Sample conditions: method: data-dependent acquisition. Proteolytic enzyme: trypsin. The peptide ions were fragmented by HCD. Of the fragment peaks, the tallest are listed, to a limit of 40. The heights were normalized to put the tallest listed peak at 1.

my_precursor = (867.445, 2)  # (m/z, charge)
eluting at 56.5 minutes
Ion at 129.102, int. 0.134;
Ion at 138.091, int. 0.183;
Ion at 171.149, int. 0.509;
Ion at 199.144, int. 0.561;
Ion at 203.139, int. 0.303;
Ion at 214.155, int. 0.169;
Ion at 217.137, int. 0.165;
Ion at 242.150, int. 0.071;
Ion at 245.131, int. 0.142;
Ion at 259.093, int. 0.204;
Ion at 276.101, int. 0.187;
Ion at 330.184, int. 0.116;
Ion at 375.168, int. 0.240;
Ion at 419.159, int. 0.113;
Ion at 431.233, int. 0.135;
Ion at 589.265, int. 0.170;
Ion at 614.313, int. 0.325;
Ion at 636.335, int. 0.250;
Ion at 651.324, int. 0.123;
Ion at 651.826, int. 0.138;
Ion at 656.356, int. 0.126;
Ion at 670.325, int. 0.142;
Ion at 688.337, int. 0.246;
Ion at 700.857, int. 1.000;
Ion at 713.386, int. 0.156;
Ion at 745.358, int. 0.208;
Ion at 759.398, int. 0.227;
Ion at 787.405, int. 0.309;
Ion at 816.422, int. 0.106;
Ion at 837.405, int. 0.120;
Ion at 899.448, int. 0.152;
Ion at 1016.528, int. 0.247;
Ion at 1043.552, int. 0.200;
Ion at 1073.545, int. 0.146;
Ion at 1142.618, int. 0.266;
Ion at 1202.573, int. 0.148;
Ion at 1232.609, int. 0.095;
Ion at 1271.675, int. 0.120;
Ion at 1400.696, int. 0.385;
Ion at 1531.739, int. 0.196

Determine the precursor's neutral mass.
The value is 1732.875 Da, the product of (m/z − 1.00728) and 2.

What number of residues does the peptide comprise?
A total of 16 residues.

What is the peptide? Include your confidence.
- VVMTADAVKQVEEMLA | 0.99

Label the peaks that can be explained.
a2 at 171.149, b2 at 199.144, y2 at 203.139, int ML-CO at 217.137, int ML at 245.131, int EE at 259.093, b3 at 330.184, int MTAD at 419.159, b4 at 431.233, b12 2+ at 636.335, b7-H2O at 670.325, b7 at 688.337, b13 2+ at 700.857, b8 at 787.405, b10 at 1043.552, b11 at 1142.618, y11 at 1232.609, b12 at 1271.675, b13 at 1400.696, b14 at 1531.739

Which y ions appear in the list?
y2 and y11.

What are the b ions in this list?
b2, b3, b4, b7, b8, b10, b11, b12, b13 and b14.